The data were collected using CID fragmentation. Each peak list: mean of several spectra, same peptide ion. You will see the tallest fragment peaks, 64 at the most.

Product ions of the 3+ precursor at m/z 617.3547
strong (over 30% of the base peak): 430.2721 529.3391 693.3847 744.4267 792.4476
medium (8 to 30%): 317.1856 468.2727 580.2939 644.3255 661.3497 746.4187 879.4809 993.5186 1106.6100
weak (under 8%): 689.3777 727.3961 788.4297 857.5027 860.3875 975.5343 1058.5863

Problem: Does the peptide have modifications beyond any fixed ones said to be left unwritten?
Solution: No, nothing to report.

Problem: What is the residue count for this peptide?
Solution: Number of residues: 18.

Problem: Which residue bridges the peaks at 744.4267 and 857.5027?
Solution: A gap of 113.0760 fits leucine or isoleucine (L/I), residue mass 113.0841.

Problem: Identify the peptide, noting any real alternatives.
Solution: NPLPSALVSNLQSVLAAR
Reliability: 98%
Other candidates: n/a

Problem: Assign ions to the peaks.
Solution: 744.4267 y7, 693.3847 b7, 430.2721 y4, 529.3391 y5, 792.4476 b8, 580.2939 b6, 879.4809 b9, 993.5186 b10, 468.2727 internal-PSALV, 317.1856 y3, 1106.6100 b11, 727.3961 y7-NH3, 1058.5863 y10, 857.5027 y8, 975.5343 b10-H2O

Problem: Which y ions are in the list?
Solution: y3, y4, y5, y7, y8 and y10.

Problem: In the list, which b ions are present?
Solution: b6, b7, b8, b9, b10 and b11.

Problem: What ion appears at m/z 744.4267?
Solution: m/z 744.4267 is labelled y7, which refers to the last 7 residues (QSVLAAR), charge 1+.